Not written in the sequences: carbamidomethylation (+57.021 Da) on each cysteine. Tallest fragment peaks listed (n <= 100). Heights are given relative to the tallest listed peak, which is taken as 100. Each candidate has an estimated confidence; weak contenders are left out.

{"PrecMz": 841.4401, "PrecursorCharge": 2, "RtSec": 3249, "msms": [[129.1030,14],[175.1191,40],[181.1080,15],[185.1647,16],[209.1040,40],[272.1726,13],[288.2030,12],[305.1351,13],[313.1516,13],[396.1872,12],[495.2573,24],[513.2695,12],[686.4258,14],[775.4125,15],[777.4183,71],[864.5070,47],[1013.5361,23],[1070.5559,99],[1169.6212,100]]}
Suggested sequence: TPNTVVGPDDTVTIPR - highly likely, 90%
Mods: none; Monoisotopic mass: 1680.8683 Da; Explained intensity: 59%; Cleavages seen: 7 of 15; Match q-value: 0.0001
Annotated peaks: 175.12 is y1, 272.17 is y2, 313.15 is b3, 396.19 is b4-H2O, 495.26 is b5-H2O, 513.27 is b5, 686.43 is y6, 1013.54 is y9, 1070.56 is y10, 1169.62 is y11

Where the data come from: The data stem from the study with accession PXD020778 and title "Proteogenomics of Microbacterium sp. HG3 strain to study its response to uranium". The sample comes from Microbacterium sp. Proteins were proteolysed with trypsin. Instrument | Q Exactive HF.